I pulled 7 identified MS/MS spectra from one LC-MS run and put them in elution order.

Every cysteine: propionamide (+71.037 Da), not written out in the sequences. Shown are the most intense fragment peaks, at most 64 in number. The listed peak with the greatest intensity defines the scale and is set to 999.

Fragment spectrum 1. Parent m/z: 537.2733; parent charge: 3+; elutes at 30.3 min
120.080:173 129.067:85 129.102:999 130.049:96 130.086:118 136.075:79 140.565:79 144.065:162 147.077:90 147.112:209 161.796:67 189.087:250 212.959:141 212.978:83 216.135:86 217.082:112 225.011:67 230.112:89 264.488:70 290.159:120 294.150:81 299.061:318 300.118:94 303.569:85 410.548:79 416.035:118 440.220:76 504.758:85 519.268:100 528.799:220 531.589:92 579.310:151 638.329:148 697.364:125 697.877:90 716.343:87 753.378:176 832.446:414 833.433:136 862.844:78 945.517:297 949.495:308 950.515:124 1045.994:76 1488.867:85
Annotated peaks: 147.112 = y1 +K; 579.310 = y5; 290.159 = y5^2; 753.378 = y7 +SS; 949.495 = y9 +PV; 697.364 = y13^2; 217.082 = b2 +DT; 129.102 = y1-H2O; 130.086 = y1-NH3; 638.329 = y12-NH3^2; 300.118 = b3-H2O; 189.087 = a2; 531.589 = precursor-NH3^3; 120.080 = imm. F
Possible sequences:
#1 DTTQSKPVSSPFSTK 0.90
Calculated monoisotopic mass: 1608.7995 Da | Share of listed intensity explained: 45% | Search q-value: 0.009 | Source protein: Nuclear pore complex protein Nup50 (NUP50, A0AAA9TU20) | Protein positions: 410-424 | Order not shown by the fragments: D1-T2, T3-K6, P7-V8, P11-T14

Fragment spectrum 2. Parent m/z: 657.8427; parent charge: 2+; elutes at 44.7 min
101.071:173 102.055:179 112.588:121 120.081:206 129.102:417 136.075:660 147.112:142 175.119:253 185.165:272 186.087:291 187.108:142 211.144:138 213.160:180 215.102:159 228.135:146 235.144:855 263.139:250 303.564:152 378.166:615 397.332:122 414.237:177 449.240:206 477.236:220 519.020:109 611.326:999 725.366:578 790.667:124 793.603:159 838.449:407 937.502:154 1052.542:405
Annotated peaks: 175.119 = y1 +R; 611.326 = y6; 725.366 = y7 +N; 838.449 = y8 +L; 1052.542 = y10 +DV; 263.139 = b2 +YV; 378.166 = b3 +D; 477.236 = b4 +V; 235.144 = a2; 449.240 = a4; 185.165 = internal VL-CO; 187.108 = internal VD-CO; 213.160 = internal VL; 215.102 = internal VD; 228.135 = internal LN; 101.071 = imm. Q; 136.075 = imm. Y
Possible sequences:
#1 YVDVLNPGGPQR 0.99
Calculated monoisotopic mass: 1313.6728 Da | Share of listed intensity explained: 72% | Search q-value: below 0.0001 | Source protein: Protein transport protein sec16 (SEC16A, F1N6K7) | Protein positions: 2169-2180 | Order not shown by the fragments: Y1-V2, P7-Q11

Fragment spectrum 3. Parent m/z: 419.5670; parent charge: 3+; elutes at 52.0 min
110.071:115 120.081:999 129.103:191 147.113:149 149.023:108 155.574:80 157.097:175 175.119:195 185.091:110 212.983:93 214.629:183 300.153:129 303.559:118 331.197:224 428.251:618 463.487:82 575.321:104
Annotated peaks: 147.113 = y1 +K; 331.197 = y3 +PS; 428.251 = y4 +P; 214.629 = y4^2; 575.321 = y5 +F; 185.091 = b2 +SP; 129.103 = y1-H2O; 157.097 = a2; 120.081 = imm. F
Possible sequences:
#1 SPPSVTLFPPSK 0.90
Calculated monoisotopic mass: 1255.6812 Da | Share of listed intensity explained: 75% | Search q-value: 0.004 | Order not shown by the fragments: S1-P2, P3-L7, P10-S11

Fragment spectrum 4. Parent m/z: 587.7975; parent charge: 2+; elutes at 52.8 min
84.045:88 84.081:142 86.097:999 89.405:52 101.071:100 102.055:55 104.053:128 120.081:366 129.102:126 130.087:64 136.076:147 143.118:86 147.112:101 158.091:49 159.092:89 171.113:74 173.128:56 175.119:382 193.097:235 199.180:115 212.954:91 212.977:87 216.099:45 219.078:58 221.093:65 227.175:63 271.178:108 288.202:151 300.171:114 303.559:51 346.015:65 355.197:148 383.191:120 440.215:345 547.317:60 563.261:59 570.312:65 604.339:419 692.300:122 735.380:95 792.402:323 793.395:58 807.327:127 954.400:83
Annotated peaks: 175.119 = y1 +R; 547.317 = y5; 604.339 = y6 +G; 735.380 = y7 +M; 792.402 = y8 +G; 383.191 = b4; 440.215 = b5 +G; 158.091 = y1-NH3; 84.045 = a1; 355.197 = a4; 143.118 = internal GL-CO; 171.113 = internal GL; 86.097 = imm. L/I; 101.071 = imm. Q; 104.053 = imm. M
Possible sequences:
#1 [Gln->pyro-Glu]-QTGLGMGSTLAR 0.90
Calculated monoisotopic mass: 1173.5812 Da | Share of listed intensity explained: 54% | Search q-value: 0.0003 | Source protein: Solute carrier family 22 member 6 (SLC22A6, Q864Z3) | Protein positions: 455-466 | Order not shown by the fragments: Q1-L4, S8-A11

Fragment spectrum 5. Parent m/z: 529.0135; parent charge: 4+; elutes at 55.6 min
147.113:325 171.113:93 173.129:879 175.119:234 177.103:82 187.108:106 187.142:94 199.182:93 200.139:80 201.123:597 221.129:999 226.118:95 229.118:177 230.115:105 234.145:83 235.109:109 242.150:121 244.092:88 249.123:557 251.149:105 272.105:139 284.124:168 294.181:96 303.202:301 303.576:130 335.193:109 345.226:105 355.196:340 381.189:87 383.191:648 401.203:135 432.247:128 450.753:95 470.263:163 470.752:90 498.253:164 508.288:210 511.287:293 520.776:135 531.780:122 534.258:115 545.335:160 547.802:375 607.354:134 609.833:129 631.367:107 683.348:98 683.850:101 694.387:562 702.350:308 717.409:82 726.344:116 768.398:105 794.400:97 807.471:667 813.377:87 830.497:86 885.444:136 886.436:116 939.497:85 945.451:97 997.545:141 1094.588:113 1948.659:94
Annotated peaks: 147.113 = y1 +K; 234.145 = y2 +S; 335.193 = y3 +T; 498.253 = y4 +Y; 702.350 = y6 +GF; 381.189 = b3 +KDH; 939.497 = b8; 470.263 = b8^2; 520.776 = b9^2 +T; 813.377 = y7-NH3; 226.118 = b2-H2O; 726.344 = b13-NH3^2
Possible sequences:
#1 KDHIFQGLTQDQGFYTSK 0.90
Calculated monoisotopic mass: 2112.0276 Da | Share of listed intensity explained: 14% | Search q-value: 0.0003 | Source protein: Dihydropyrimidine dehydrogenase [NADP(+)] (DPYD, Q28007) | Protein positions: 290-307 | Order not shown by the fragments: K1-H3, I4-L8, Q10-Q12, G13-F14

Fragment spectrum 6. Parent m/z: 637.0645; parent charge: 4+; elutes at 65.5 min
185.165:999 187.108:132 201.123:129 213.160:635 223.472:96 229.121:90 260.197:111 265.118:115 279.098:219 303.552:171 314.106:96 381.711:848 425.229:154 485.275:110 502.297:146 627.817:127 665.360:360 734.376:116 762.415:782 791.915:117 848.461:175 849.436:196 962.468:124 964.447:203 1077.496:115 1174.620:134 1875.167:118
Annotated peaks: 260.197 = y2 +IK; 502.297 = y4 +QN; 665.360 = y5 +Y; 762.415 = y6 +P; 381.711 = y6^2; 849.436 = y7 +S; 425.229 = y7^2; 213.160 = b2 +LV; 485.275 = y4-NH3; 1077.496 = b18-H2O^2; 185.165 = a2; 279.098 = internal YD
Possible sequences:
#1 LVEYDIDKVVYDEDSPYQNIK 0.90
Calculated monoisotopic mass: 2544.2272 Da | Share of listed intensity explained: 71% | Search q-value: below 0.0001 | Source protein: Spermine synthase (SMS, Q3SZA5) | Protein positions: 130-150 | Order not shown by the fragments: L1-V2, E3-D14, Q18-N19, I20-K21

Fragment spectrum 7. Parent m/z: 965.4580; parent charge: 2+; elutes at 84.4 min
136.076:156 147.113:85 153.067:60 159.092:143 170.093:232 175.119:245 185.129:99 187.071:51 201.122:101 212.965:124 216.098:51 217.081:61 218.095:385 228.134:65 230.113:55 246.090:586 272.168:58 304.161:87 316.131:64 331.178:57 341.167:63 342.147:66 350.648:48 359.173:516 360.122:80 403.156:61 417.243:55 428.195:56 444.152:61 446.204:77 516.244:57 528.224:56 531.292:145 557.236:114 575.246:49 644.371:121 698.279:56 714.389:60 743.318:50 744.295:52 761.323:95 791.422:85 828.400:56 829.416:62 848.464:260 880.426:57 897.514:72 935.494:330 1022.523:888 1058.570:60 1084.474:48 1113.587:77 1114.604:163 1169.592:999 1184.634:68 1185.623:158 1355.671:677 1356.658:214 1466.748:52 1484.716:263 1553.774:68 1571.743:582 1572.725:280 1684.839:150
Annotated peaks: 175.119 = y1 +R; 304.161 = y2 +E; 417.243 = y3 +L; 531.292 = y4 +N; 644.371 = y5 +L; 848.464 = y7 +GF; 935.494 = y8 +S; 1022.523 = y9 +S; 1169.592 = y10 +F; 1355.671 = y11 +W; 1484.716 = y12 +E; 1571.743 = y13 +S; 1684.839 = y14 +L; 246.090 = b2 +NM; 359.173 = b3 +L; 446.204 = b4 +S; 575.246 = b5 +E; 761.323 = b6 +W; 341.167 = b3-H2O; 342.147 = b3-NH3; 428.195 = b4-H2O; 557.236 = b5-H2O; 743.318 = b6-H2O; 744.295 = b6-NH3; 218.095 = a2; 331.178 = a3; 201.122 = internal LS; 217.081 = internal SE; 228.134 = internal LN; 316.131 = internal EW; 516.244 = internal LSEW; 159.092 = imm. W
Possible sequences:
#1 NMLSEWFSSGFLNLER 0.99
Calculated monoisotopic mass: 1928.9091 Da | Share of listed intensity explained: 72% | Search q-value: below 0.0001 | Source protein: Malonyl-CoA decarboxylase, mitochondrial (MLYCD, A5PJC5) | Protein positions: 189-204 | Order not shown by the fragments: N1-M2, G10-F11

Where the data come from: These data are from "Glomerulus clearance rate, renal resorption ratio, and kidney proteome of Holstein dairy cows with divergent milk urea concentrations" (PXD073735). The sample derives from Bos taurus. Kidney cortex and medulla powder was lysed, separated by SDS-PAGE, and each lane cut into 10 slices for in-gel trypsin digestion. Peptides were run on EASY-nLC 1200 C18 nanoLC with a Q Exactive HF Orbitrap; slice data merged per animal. The sample: strain: German Holstein; material: kidney cortex and medulla; medium: total mixed ration, 15% crude protein. Protease for the digest: trypsin. The experiment used Q Exactive HF as its mass spectrometer.